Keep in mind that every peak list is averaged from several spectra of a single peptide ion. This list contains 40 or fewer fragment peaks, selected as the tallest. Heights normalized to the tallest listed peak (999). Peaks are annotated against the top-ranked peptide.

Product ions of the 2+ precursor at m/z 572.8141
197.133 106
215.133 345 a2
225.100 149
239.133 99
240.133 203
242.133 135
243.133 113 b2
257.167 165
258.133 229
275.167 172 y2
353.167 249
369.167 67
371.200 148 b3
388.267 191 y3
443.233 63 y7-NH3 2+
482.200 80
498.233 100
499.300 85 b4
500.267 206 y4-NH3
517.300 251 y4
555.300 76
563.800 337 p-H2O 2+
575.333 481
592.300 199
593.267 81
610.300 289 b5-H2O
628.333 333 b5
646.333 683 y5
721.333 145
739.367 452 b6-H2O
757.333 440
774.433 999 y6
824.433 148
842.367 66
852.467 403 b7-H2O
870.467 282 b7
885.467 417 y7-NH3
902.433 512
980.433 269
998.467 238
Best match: ELQKEEIQK
Match probability: 99%
Mods: none
Elemental formula: C49H85N13O18
Calculated monoisotopic mass: 1143.6136 Da

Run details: Sampled organism(s): Rattus norvegicus. Frag. method: CID.